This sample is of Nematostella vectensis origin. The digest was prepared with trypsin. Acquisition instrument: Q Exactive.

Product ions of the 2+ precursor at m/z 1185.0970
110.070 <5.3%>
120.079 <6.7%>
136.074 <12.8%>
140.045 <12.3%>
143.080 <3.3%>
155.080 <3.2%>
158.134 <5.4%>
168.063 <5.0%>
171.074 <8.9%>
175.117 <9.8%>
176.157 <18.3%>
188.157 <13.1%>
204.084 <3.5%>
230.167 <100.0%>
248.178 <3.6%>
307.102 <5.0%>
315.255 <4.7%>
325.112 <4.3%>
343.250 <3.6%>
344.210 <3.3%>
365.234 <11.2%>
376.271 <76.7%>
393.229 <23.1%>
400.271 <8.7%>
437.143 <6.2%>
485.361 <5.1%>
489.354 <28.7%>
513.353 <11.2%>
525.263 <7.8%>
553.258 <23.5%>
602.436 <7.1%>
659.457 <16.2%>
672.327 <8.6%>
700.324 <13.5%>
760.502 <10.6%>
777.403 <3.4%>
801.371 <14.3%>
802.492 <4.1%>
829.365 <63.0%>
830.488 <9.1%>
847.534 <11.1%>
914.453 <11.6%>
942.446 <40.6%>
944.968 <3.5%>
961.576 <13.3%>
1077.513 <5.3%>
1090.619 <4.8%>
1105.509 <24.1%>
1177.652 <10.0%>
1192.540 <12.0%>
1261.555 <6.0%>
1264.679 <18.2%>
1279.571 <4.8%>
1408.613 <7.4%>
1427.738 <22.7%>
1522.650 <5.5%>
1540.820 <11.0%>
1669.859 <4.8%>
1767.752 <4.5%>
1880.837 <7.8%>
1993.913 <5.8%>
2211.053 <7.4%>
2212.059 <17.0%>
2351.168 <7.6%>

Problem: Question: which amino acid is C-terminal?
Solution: Lysine, i.e. K.

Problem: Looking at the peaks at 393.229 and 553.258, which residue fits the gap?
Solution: That is a gap of 160.029, so it matches cysteine (C) with carbamidomethylation (residue mass 160.031).

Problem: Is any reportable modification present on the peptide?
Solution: Yes, as follows: a TMT 6/10/11-plex tag on the N-terminus, carbamidomethylation on C2 and a TMT 6/10/11-plex tag on K16.

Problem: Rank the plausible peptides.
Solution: {"[TMT6plex]-YC[Carbamidomethyl]FEIYSSENSTGLIK[TMT6plex]": "almost certain"}

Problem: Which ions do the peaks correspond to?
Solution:
120.079,Imm-F
136.074,Imm-Y
230.167,intact tag
365.234,a1
376.271,y1
393.229,b1
437.143,int(C[Carbamidomethyl]FE)
489.354,y2
525.263,a2
553.258,b2
602.436,y3
659.457,y4
672.327,a3
700.324,b3
760.502,y5
801.371,a4
829.365,b4
847.534,y6
914.453,a5
942.446,b5
961.576,y7
1077.513,a6
1090.619,y8
1105.509,b6
1177.652,y9
1192.540,b7
1261.555,b8-18
1264.679,y10
1279.571,b8
1408.613,b9
1427.738,y11
1522.650,b10
1540.820,y12
1669.859,y13
1767.752,b13
1880.837,b14
1993.913,b15

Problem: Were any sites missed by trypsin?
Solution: None.

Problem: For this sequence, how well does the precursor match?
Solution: The theoretical value, m/z 1185.1086, yields a relative error of -9.8 ppm.

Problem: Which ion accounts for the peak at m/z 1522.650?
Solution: The ion observed at m/z 1522.650 is b10. It represents the first 10 residues (YCFEIYSSEN), charge 1+.